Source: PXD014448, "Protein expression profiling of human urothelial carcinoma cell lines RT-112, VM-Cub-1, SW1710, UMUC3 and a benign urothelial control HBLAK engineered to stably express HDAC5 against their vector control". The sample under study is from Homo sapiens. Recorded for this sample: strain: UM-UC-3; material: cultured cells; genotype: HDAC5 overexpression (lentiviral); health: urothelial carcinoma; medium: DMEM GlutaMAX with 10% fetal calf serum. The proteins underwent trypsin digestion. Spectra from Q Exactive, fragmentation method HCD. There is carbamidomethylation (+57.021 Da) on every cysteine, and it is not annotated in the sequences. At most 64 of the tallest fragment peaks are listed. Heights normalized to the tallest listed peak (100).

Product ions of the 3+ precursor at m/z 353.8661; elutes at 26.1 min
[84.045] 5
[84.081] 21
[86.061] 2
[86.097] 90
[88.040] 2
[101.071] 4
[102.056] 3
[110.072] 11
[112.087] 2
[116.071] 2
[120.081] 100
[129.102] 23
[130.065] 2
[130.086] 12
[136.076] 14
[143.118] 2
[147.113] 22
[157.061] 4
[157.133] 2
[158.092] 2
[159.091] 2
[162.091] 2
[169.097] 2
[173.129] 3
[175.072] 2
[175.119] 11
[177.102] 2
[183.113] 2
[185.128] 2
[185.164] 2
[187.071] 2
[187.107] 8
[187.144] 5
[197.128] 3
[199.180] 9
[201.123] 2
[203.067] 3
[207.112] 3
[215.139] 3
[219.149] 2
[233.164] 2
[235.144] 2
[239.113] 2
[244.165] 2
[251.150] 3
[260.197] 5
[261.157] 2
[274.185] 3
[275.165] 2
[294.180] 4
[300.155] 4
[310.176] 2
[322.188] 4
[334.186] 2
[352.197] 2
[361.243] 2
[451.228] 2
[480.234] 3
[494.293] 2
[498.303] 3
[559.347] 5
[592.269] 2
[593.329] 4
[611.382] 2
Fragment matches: 84.081: K-NH3 immonium, 86.097: L/I immonium, 88.040: D immonium, 110.072: H immonium, 120.081: F immonium, 129.102: y1-H2O, 130.086: y1-NH3, 147.113: y1, 175.072: internal SD-CO, 187.144: internal TI-CO, 197.128: internal TI-H2O, 203.067: internal SD, 207.112: a2, 215.139: internal TI, 239.113: internal HT, 251.150: internal LH, 260.197: y2, 334.186: internal LHT-H2O, 352.197: internal LHT, 361.243: y3, 498.303: y4, 611.382: y5
First choice: FSDVLHTIK, near certain
PTMs: none
Molecular formula: C49H78N12O14
Calculated mass: 1058.5760 Da
Error: +0.4 ppm
Bonds covered: 5 of 8
From protein: 1-phosphatidylinositol 4,5-bisphosphate phosphodiesterase gamma-1 (PLCG1, P19174)
Position in protein: 390-398
Taxon: Homo sapiens